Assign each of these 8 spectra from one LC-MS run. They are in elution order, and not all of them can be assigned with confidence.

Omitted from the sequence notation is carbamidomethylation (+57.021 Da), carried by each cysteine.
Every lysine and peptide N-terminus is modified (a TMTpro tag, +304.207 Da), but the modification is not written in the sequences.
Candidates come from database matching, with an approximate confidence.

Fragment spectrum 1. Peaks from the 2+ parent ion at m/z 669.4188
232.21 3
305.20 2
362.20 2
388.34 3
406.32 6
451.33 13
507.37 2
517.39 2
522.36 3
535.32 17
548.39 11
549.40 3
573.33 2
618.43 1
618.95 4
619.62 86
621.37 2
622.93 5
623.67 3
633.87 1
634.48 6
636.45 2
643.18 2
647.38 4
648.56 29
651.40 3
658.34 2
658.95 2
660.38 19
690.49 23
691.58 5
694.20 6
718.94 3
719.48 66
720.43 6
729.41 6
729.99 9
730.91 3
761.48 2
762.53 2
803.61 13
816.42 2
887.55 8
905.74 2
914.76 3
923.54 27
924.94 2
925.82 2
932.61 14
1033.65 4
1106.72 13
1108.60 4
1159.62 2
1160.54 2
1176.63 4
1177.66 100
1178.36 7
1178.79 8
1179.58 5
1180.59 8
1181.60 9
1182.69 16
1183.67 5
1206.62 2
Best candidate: TELAPAK
Certainty: high, 99%
Precursor error: +1.4 ppm | Bonds covered: 6 of 6 | Source protein: Microtubule-associated protein 4 (Map4, P27546) | Residues whose order the peaks leave open: none
Fragment annotation: 406.32 is b1; 451.33 is y1; 507.37 is a2; 517.39 is b2-H2O; 522.36 is y2; 535.32 is b2; 619.62 is y3; 648.56 is b3; 660.38 is p-H2O++; 690.49 is y4; 691.58 is y4 isotope; 719.48 is b4; 720.43 is b4 isotope; 803.61 is y5; 887.55 is b6; 932.61 is y6

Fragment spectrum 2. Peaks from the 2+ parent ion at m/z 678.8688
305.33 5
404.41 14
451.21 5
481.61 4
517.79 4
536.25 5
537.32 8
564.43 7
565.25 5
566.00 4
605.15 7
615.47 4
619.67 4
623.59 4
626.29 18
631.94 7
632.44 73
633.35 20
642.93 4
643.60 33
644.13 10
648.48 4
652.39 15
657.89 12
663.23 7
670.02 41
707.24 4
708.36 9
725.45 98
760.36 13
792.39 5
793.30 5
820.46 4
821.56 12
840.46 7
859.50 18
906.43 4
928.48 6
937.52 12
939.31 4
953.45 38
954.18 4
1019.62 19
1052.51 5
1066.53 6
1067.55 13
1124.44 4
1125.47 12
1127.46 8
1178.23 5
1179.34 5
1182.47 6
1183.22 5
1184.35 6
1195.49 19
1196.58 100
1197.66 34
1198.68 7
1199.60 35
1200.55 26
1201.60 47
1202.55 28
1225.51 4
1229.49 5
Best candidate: VLDQVCYR
Certainty: high, 99%
Precursor error: +2.8 ppm | Bonds covered: 7 of 7 | Source protein: Splicing factor 3A subunit 1 (Sf3a1, Q8K4Z5) | Residues whose order the peaks leave open: none
Fragment annotation: 404.41 is b1; 632.44 is b3; 633.35 is b3 isotope; 670.02 is p-H2O++; 708.36 is y5-NH3; 725.45 is y5; 760.36 is b4; 840.46 is y6; 859.50 is b5; 953.45 is y7; 1019.62 is b6; 1182.47 is b7

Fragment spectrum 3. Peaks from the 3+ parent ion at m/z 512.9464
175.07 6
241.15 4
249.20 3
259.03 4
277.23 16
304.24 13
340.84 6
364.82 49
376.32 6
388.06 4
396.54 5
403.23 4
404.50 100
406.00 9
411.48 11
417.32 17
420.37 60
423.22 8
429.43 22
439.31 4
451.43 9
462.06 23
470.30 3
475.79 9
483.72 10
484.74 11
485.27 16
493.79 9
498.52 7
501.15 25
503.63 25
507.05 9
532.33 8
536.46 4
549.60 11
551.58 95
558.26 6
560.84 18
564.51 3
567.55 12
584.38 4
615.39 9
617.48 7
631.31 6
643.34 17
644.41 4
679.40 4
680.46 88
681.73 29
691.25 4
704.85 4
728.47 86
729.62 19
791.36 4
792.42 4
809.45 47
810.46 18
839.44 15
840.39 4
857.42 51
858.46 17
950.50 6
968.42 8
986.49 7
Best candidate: VFEELT(-18.01)DIER
Certainty: fairly high, 85%
Precursor error: +1.1 ppm | Bonds covered: 9 of 9 | Residues whose order the peaks leave open: none
Fragment annotation: 175.07 is y1; 304.24 is y2; 364.82 is y6++; 376.32 is a1; 404.50 is b1; 417.32 is y3; 420.37 is y7-H2O++; 429.43 is y7++; 462.06 is b5++; 493.79 is y8++; 503.63 is b6++; 507.05 is p-H2O+++; 532.33 is y4; 551.58 is b2 or b7-H2O++; 560.84 is b7++; 567.55 is y9++; 615.39 is y5; 617.48 is b8++; 680.46 is b3; 728.47 is y6; 729.62 is y6 isotope; 809.45 is b4; 810.46 is b4 isotope; 857.42 is y7; 858.46 is y7 isotope; 986.49 is y8

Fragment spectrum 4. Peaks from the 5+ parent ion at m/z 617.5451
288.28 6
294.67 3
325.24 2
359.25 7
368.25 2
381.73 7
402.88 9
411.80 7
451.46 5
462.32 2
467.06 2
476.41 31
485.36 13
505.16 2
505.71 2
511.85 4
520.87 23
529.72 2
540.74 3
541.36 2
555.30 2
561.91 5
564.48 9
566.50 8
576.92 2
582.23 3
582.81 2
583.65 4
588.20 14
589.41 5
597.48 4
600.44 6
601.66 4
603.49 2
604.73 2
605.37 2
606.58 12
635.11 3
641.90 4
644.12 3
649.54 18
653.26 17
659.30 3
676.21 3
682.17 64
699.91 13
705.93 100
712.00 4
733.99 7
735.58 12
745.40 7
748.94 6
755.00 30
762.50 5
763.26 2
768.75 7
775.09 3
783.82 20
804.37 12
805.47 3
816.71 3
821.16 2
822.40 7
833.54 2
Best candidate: EATESFASDPILYRPVAVALD(-18.01)TK
Certainty: low, 45%
Competing matches: EATESFASDPILYRPVAVALDT(-18.01)K, low, 45%
The site of the modification is ambiguous.
Source protein: Pyruvate kinase PKM (Pkm, P52480)
Fragment annotation for the first candidate: 451.46 is y1; 520.87 is b7++; 564.48 is b8++; 606.58 is b3; 649.54 is y3; 653.26 is y15+++; 682.17 is y16+++; 705.93 is y17+++; 735.58 is b4; 755.00 is y18+++; 783.82 is b12++

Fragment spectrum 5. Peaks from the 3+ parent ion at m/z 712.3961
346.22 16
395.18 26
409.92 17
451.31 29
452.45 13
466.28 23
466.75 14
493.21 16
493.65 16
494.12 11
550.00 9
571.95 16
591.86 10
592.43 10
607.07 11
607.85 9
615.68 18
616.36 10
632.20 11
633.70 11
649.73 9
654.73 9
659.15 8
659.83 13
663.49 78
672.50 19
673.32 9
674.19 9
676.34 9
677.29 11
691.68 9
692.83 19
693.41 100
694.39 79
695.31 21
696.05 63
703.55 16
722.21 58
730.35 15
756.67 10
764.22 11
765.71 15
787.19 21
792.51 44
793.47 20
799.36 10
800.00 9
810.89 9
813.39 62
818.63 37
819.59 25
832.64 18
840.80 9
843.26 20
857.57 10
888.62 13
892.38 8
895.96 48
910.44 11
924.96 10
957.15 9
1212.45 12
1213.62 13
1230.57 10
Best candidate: ATDLLLD(-18.01)DSLVSLFGNR
Certainty: very low, 15%
Competing matches: ATDLLLDD(-18.01)SLVSLFGNR, very low, 15%
The site of the modification is ambiguous.
Fragment annotation for the first candidate: 346.22 is y3; 493.21 is y4; 592.43 is b3; 607.07 is b9-H2O++; 663.49 is b10-H2O++; 672.50 is b10++; 693.41 is y6; 722.21 is b11++; 756.67 is b12-H2O++; 765.71 is b12++; 792.51 is y7; 793.47 is y7 isotope; 818.63 is b5; 819.59 is b5 isotope; 895.96 is b14++

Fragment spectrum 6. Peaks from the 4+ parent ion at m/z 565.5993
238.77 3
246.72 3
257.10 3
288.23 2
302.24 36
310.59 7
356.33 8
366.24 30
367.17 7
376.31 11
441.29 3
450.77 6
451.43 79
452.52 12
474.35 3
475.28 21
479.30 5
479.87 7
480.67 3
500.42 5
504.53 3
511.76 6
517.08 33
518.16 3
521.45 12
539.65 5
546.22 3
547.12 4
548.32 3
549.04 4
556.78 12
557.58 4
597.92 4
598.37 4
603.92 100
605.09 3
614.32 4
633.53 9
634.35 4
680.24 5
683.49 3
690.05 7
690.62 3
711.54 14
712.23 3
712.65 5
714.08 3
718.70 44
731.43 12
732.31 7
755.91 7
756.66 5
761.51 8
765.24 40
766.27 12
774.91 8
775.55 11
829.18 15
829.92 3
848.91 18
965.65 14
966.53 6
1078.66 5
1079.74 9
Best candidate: AVQQPD(-18.01)GLAVLGIFLK
Certainty: medium, 80%
Fragment annotation: 302.24 is b3++; 376.31 is b1; 451.43 is y1; 452.52 is y1 isotope; 475.28 is b2; 633.53 is b10++; 690.05 is b11++; 711.54 is y3; 718.70 is b12++; 731.43 is b4; 765.24 is y12++; 829.18 is y13++; 848.91 is b14++; 965.65 is b7-NH3; 966.53 is b7-NH3 isotope

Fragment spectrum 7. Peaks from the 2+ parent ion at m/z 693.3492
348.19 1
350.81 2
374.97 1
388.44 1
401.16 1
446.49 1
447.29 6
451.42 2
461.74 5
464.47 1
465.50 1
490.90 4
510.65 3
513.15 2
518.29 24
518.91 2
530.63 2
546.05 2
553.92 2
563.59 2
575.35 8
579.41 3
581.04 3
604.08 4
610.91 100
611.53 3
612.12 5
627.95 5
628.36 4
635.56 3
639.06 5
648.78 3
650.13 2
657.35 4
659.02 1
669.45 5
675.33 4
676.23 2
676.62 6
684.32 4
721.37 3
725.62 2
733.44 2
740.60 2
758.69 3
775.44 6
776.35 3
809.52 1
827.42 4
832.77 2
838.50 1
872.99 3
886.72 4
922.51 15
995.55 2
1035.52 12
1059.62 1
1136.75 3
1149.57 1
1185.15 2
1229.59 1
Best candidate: CYFFLNAF
Certainty: fairly high, 90%
Precursor error: +2.0 ppm | Bonds covered: 5 of 7 | Source protein: Bleomycin hydrolase (Blmh, Q8R016) | Residues whose order the peaks leave open: C1-Y2, A7-F8
Fragment annotation: 447.29 is y4-NH3; 628.36 is b2; 775.44 is b3; 776.35 is b3 isotope; 922.51 is b4; 1035.52 is b5; 1149.57 is b6

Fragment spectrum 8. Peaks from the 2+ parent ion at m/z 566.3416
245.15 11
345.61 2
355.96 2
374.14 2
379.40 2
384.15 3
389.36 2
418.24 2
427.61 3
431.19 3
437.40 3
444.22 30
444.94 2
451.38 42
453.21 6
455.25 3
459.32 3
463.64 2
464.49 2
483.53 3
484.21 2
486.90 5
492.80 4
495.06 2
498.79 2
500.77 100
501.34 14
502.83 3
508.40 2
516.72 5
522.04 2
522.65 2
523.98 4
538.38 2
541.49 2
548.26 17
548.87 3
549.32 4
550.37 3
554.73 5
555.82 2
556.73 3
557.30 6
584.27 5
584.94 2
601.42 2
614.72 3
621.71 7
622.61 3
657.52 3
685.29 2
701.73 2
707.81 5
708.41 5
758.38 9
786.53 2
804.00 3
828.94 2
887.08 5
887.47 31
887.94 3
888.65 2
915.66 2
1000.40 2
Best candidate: GWPLELI
Certainty: low, 50%
Competing matches: GWPLELL, low, 50%
The I/L forms fit the peaks equally well.
Fragment annotation for the first candidate: 245.15 is y2; 374.14 is y3; 548.26 is b2; 557.30 is p-H2O++; 584.27 is y5; 758.38 is b4; 887.47 is b5

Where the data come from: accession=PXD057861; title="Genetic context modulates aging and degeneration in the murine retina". Sample source (organism): Mus musculus. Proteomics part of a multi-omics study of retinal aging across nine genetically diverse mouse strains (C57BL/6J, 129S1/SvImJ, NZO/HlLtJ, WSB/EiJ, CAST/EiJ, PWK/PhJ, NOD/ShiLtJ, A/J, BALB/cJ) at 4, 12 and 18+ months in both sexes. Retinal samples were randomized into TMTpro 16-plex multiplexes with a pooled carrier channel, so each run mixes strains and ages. Recorded for this sample: material: retina; mixed conditions: nine mouse strains at 4, 12 and 18 months, both sexes, plus pooled carrier channel. Enzyme used for proteolysis: trypsin. Peptides were fragmented with CID and the spectra were recorded on Orbitrap Eclipse. The fragment scans are low resolution (about ±0.5 m/z).